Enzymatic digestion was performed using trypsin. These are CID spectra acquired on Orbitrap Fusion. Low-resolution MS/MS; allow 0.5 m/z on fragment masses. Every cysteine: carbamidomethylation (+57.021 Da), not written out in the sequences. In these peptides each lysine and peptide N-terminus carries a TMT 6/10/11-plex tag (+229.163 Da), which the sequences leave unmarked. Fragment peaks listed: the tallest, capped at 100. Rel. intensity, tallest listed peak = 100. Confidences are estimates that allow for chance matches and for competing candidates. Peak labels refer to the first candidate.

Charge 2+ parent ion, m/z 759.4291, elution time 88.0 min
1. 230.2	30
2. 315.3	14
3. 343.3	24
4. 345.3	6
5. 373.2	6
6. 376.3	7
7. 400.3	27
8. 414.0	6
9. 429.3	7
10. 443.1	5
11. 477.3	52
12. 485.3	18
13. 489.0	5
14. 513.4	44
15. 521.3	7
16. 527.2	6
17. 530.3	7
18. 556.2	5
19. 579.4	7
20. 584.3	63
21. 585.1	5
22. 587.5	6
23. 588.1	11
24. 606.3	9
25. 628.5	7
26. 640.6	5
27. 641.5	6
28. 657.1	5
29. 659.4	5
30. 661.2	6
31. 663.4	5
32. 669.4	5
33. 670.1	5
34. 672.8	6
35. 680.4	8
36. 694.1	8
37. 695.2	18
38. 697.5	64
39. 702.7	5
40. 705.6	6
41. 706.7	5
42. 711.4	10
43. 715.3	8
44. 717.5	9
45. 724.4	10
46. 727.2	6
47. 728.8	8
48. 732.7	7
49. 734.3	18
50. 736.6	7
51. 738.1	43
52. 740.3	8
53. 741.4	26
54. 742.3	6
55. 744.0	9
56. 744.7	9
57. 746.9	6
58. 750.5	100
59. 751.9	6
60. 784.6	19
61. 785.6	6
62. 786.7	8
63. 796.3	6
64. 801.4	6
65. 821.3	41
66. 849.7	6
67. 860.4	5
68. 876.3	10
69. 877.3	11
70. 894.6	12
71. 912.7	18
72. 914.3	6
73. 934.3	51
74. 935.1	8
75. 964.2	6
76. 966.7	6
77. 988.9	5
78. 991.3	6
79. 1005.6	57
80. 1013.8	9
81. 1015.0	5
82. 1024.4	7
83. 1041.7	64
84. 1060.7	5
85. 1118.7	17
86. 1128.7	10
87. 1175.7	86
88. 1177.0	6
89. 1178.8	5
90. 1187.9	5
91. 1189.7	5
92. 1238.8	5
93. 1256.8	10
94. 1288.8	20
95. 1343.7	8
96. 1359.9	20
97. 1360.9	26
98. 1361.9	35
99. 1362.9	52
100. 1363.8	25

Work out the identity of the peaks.
y4 477.3 | y5 606.3 | y6 734.3 | y7 821.3 | y8 934.3 | y9 1005.6 | y10 1118.7 | y11 1175.7 | b1 343.3 | b2 400.3 | b3 513.4 | b4 584.3 | b5 697.5 | b6 784.6 | b7 912.7 | b8 1041.7 | b9 1128.7 | b10 1256.8 | b11 1343.7 | y3-NH3 373.2 | b7-H2O 894.6 | b10-H2O 1238.8 | a1 315.3 | a3 485.3 | a5 669.4 | p-H2O²⁺ 750.5 | b4 M+1 585.1 | b6 M+1 785.6

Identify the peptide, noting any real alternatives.
LGLALSQESQSR
Reliability: 0.99
Runners-up: none close

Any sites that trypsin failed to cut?
It has none.

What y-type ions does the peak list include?
y4, y5, y6, y7, y8, y9, y10 and y11.

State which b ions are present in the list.
b1, b2, b3, b4, b5, b6, b7, b8, b9, b10 and b11.